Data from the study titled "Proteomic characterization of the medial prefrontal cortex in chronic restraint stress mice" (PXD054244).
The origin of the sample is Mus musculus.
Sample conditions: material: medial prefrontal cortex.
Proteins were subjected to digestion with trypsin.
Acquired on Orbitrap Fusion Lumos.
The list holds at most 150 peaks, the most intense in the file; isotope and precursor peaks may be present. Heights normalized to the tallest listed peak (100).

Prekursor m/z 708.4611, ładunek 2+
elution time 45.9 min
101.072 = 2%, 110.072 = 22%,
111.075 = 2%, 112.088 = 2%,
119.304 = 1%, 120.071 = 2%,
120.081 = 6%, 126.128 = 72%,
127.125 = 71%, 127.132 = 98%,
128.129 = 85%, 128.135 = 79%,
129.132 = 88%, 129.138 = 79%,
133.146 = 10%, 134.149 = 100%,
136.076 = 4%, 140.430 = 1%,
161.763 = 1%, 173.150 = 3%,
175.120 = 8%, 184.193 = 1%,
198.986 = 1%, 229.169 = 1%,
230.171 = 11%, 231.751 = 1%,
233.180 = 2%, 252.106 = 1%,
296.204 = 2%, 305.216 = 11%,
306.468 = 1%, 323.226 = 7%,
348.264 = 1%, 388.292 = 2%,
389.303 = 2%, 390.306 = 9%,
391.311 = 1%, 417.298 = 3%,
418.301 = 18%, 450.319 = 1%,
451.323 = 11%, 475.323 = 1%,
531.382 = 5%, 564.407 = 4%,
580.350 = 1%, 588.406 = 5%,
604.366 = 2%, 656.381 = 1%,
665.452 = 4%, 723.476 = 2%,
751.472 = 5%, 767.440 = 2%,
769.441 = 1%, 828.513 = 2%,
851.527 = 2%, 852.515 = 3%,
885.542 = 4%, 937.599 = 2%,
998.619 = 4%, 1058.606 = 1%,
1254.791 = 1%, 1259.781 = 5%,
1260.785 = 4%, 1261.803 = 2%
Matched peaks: [(451.323, "y1"), (564.407, "y2"), (665.452, "y3"), (828.513, "y4"), (885.542, "y5"), (998.619, "y6"), (418.301, "b1"), (531.382, "b2"), (588.406, "b3"), (751.472, "b4"), (852.515, "b5"), (390.306, "a1"), (723.476, "a4"), (136.076, "imm(Y)"), (305.216, "cleaved tag"), (126.128, "reporter ion"), (127.125, "reporter ion"), (127.132, "reporter ion"), (128.129, "reporter ion"), (128.135, "reporter ion"), (129.132, "reporter ion"), (129.138, "reporter ion"), (133.146, "reporter ion"), (134.149, "reporter ion"), (391.311, "a1 M+1")]
Candidates:
#1 (tmtpro)-ILGYTLK(tmtpro) (99%)
Modified residues: a TMTpro tag on the N-terminus and a TMTpro tag on K7
Formula: C55[13C]14H116N10[15N]4O16
Monoisotopic mass: 1414.9045 Da
Backbone bonds with an ion: 6 of 6
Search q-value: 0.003
Neutral mass: 1414.908 Da